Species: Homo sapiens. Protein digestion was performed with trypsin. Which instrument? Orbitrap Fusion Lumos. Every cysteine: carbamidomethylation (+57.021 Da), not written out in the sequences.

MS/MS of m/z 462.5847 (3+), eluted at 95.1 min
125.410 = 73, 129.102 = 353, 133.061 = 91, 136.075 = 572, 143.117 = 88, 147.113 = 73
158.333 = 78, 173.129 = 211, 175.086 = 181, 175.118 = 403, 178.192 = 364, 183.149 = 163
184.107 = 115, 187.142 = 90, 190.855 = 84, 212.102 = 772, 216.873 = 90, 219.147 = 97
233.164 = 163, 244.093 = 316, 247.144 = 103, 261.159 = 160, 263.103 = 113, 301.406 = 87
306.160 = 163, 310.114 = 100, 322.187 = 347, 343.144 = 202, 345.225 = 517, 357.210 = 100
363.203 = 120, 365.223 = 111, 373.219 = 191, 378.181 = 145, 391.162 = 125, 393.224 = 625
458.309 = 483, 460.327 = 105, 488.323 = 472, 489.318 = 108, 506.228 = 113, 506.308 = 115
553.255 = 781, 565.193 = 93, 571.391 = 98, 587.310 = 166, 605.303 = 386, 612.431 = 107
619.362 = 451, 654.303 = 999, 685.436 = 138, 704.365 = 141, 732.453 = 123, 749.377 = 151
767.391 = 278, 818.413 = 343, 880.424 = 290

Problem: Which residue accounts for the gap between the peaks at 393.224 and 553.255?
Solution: The residue mass of cysteine (C) with carbamidomethylation is 160.031, which matches the gap of 160.031.

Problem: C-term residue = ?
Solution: Arginine [R].

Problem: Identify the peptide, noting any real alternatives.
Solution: KLFVMLTCAFR
Assignment confidence: almost certain, 99%
Close rivals: none in contention

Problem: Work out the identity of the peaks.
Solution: y1 (175.12) | y2 (322.19) | y3 (393.22) | a4 (460.33) | b4 (488.32) | y4 (553.26) | b5 (619.36) | y5 (654.30) | b6 (732.45) | y6-H2O (749.38) | y6 (767.39) | y7-H2O (880.42)

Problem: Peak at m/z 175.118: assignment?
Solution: The ion y1 gives the peak at m/z 175.118; it corresponds to the last residue (R), charge 1+.

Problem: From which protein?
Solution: Arrestin-C (ARR3, P36575), residues 48 to 58.